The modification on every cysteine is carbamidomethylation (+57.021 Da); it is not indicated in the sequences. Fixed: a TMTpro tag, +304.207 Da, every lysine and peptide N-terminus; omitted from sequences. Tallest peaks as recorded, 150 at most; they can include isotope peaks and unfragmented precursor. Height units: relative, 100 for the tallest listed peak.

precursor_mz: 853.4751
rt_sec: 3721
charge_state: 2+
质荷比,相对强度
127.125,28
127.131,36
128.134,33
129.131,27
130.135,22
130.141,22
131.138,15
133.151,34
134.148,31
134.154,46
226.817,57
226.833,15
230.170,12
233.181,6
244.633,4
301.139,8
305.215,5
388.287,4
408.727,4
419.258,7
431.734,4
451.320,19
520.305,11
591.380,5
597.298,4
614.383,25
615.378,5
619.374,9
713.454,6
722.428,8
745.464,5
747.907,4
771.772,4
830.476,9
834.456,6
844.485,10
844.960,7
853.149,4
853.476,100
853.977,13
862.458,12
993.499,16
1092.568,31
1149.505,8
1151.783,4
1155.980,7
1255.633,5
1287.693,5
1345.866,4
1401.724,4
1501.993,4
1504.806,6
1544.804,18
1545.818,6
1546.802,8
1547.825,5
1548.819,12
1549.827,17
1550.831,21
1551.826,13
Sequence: NTVS[+27.9949]QMVYK (prob. 90%)
Molecular formula: C63[13C]14H126N14[15N]4O22S
Calculated mass: 1704.9366 Da
Precursor error: -0.6 ppm
Share of listed intensity explained: 66%
Bonds covered: 7 of 8
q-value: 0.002
Observed mass: 1704.936 Da
What each peak is:
ion	m/z
y(1)	451.32
y(2)	614.38
y(3)	713.45
y(4)	844.49
y(8)	1287.69
b(1)	419.26
b(2)	520.31
b(3)	619.37
b(5)	862.46
b(6)	993.50
b(7)	1092.57
b(8)	1255.63
a(3)	591.38
p-NH3++	844.96
p++	853.48
cleaved tag	305.22
tag reporter	127.13
tag reporter	127.13
tag reporter	128.13
tag reporter	129.13
tag reporter	130.14
tag reporter	130.14
tag reporter	131.14
tag reporter	133.15
tag reporter	134.15
tag reporter	134.15
p++ M+1	853.98

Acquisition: The peptides result from digestion with trypsin. Acquisition instrument: Orbitrap Fusion Lumos.